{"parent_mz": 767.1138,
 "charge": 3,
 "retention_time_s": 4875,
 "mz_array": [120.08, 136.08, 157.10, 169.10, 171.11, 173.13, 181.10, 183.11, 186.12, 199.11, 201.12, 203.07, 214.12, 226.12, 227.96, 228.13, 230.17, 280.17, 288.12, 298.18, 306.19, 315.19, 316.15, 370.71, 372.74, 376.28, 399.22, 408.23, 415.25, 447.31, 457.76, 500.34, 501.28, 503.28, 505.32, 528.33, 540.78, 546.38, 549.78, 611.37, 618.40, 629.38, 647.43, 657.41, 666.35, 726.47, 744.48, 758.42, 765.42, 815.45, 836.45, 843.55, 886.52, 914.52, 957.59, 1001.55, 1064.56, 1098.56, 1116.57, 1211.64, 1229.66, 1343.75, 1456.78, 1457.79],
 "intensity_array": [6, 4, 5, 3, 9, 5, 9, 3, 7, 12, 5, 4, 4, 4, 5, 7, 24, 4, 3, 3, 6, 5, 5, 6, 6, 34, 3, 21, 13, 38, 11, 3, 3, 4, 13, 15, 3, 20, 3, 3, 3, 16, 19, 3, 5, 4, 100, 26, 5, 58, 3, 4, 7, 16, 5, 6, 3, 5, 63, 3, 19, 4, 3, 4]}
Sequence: (+229.16)-GQLTEGVSDLINVPTVAK(+229.16)
Chance of being right: 0.99
Error: -0.2 ppm; Explained intensity: 83%; Backbone bonds with an ion: 16 of 17; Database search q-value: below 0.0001; Neutral mass: 2298.320 Da; Order not shown by the fragments: G1-Q2
Fragment annotation:
376.28 → y(1)
447.31 → y(2)
546.38 → y(3)
647.43 → y(4)
744.48 → y(5)
372.74 → y(5)^2
843.55 → y(6)
957.59 → y(7)
415.25 → b(2)
528.33 → b(3)
629.38 → b(4)
758.42 → b(5)
815.45 → b(6)
914.52 → b(7)
1001.55 → b(8)
1116.57 → b(9)
1229.66 → b(10)
1456.78 → b(12)
726.47 → y(5)-H2O
611.37 → b(4)-H2O
1098.56 → b(9)-H2O
1211.64 → b(10)-H2O
500.34 → a(3)
886.52 → a(7)
157.10 → int GV
171.11 → int VA
173.13 → int TV-CO
181.10 → int PT-H2O
183.11 → int TV-H2O
186.12 → int NV-CO
199.11 → int PT
201.12 → int TV
203.07 → int SD
214.12 → int NV
228.13 → int IN
280.17 → int VPT-H2O
288.12 → int TEG
298.18 → int VPT
316.15 → int SDL
230.17 → intact tag
1457.79 → b(12) isotope

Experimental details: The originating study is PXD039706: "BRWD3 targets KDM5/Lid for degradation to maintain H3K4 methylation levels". The origin of the sample is Drosophila melanogaster. Sample details: material: embryos; time: 18-24 h after egg laying; extract: anti-HA immunoprecipitation; mixed conditions: BRWD3-HA IP and Oregon-R control IP, 3 replicates each. Enzymatic digestion was performed using trypsin. Instrument used: Orbitrap Fusion. Fragmentation used: HCD.